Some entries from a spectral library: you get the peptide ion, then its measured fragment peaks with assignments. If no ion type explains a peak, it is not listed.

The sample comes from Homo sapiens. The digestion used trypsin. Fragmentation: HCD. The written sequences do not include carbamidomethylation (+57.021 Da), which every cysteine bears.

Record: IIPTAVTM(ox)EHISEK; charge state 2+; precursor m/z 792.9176
110.072 34 imm H
129.102 89 y1-H2O
130.086 33 y1-NH3
147.113 52 y1
199.181 100 a2
227.176 22 b2
252.135 65 int. PTA-H2O
258.145 15 y2-H2O
270.145 61 int. PTA
276.156 5 y2
363.187 48 y3
369.214 24 int. PTAV
476.269 14 y4
495.730 16 y8++
545.271 6 y9++
580.785 7 y10++
613.333 31 y5
622.306 8 y11-H2O++
631.311 8 y11++
647.835 16 y12-CH4SO++
671.328 6 y12-NH3++
679.837 33 y12++
742.372 21 y6
825.408 15 y7-CH4SO
889.410 21 y7
926.459 40 y8-CH4SO
990.455 56 y8
1025.521 21 y9-CH4SO
1089.524 21 y9
1096.568 32 y10-CH4SO
1160.562 30 y10
1243.622 6 y11-H2O
1261.600 17 y11
1294.669 26 y12-CH4SO
1358.654 21 y12
Certainty: almost certain, 99%

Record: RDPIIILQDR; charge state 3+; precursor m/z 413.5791
101.072 10 imm Q
112.088 13 imm R-NH3
157.108 6 y1-H2O
158.093 18 y1-NH3
175.120 77 y1
255.109 12 b2-NH3
272.136 55 b2
273.119 5 y2-NH3
290.146 12 y2
369.189 28 b3
400.193 5 y3-H2O
401.177 15 y3-NH3
418.205 52 y3
454.278 72 a4
482.273 100 b4
514.264 9 y4-NH3
531.289 90 y4
567.363 51 a5
595.357 68 b5
644.373 65 y5
708.439 15 b6
757.457 15 y6
Certainty: almost certain, 99%

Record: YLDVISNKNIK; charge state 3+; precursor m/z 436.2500
129.102 7 y1-H2O
130.086 5 y1-NH3
136.076 100 imm Y
147.113 7 y1
183.113 2 int. IS-H2O
185.165 10 int. VI-CO
187.108 32 int. DV-CO
200.139 1 int. NI-CO
201.123 5 int. IS
213.160 4 int. VI
215.102 14 int. DV
228.134 1 int. NI
229.118 9 int. LD
243.145 2 int. NK
249.160 37 a2
260.197 2 y2
277.154 5 b2
300.192 2 int. VIS
328.186 10 int. LDV
330.176 2 int. SNK
352.209 6 y6++
356.229 1 y3-H2O
357.217 1 y3-NH3
374.240 8 y3
392.181 5 b3
399.746 1 y7-H2O++
400.238 1 y7-NH3++
408.750 18 y7++
443.260 1 int. ISNK
444.219 5 int. SNKN
458.285 9 y8++
470.272 1 int. NKNI
502.334 5 y4
506.793 1 y9-H2O++
507.287 1 y9-NH3++
515.798 18 y9++
572.340 10 y10++
599.352 1 y5-NH3
616.377 8 y5
685.402 2 y6-H2O
686.384 5 y6-NH3
703.409 50 y6
798.481 2 y7-H2O
799.473 4 y7-NH3
816.493 29 y7
915.561 5 y8
1030.593 3 y9
Certainty: almost certain, 99%

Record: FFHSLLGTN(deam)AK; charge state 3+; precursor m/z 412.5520
110.071 28 imm H
120.081 100 imm F
129.102 33 y1-H2O
130.086 19 y1-NH3
141.066 7 int. GT-H2O
147.113 30 y1
159.076 17 int. GT
200.140 7 y2-H2O
207.087 8 int. HS-H2O
218.150 71 y2
225.098 14 int. HS
257.140 5 int. FH-CO
267.149 6 a2
285.135 23 int. FH
333.177 35 y3
372.167 10 int. FHS
414.193 7 b3-H2O
432.203 22 b3
434.224 8 y4
473.236 11 y5-H2O
491.245 36 y5
501.225 18 b4-H2O
519.235 17 b4
586.316 7 y6-H2O
604.326 13 y6
614.309 12 b5-H2O
632.323 7 b5
Certainty: highly likely, 95%